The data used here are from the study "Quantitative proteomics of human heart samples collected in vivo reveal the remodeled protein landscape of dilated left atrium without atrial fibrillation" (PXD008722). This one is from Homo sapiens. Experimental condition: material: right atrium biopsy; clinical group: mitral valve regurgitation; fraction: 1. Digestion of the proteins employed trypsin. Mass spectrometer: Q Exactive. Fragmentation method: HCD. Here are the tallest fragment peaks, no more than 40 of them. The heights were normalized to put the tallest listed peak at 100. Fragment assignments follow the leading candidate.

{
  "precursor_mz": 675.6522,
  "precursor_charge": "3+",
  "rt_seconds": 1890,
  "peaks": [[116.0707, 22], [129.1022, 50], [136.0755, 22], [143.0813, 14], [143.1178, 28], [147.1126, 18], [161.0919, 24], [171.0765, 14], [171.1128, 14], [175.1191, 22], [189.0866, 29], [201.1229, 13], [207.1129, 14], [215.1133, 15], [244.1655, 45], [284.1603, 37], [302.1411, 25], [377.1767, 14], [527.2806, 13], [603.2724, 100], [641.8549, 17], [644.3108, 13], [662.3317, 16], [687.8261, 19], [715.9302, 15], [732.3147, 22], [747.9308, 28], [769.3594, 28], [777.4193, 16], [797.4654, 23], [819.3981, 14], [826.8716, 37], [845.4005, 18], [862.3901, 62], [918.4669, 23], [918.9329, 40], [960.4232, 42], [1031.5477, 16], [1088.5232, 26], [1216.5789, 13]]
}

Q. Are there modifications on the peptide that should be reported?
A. No, none to report.

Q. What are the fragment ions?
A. y_1 = 175.12, y_3 = 377.18, y_5 = 603.27, y_5++ = 302.14, y_6 = 732.31, y_7 = 845.40, y_8 = 960.42, y_9 = 1088.52, y_10 = 1216.58, y_11++ = 644.31, y_12++ = 687.83, y_13++ = 769.36, y_14++ = 826.87, y_15++ = 862.39, y_16++ = 918.93, b_2 = 189.09, b_2-H2O = 171.08, b_3-H2O = 284.16, a_2 = 161.09, Imm-Y = 136.08

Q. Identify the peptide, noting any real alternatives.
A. STLADYSAQKDLEPESDR
ID confidence: 99%

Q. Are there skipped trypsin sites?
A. 1, namely after K10.

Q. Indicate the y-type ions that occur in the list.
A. y1, y3, y5, y6, y7, y8, y9, y10, y11, y12, y13, y14, y15 and y16.

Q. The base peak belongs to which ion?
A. Peak at m/z 603.2724, assigned y_5: the last 5 residues (PESDR), charge 1+.

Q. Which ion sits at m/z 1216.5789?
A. mz=1216.5789; ion=y_10; description=the last 10 residues (QKDLEPESDR), charge 1+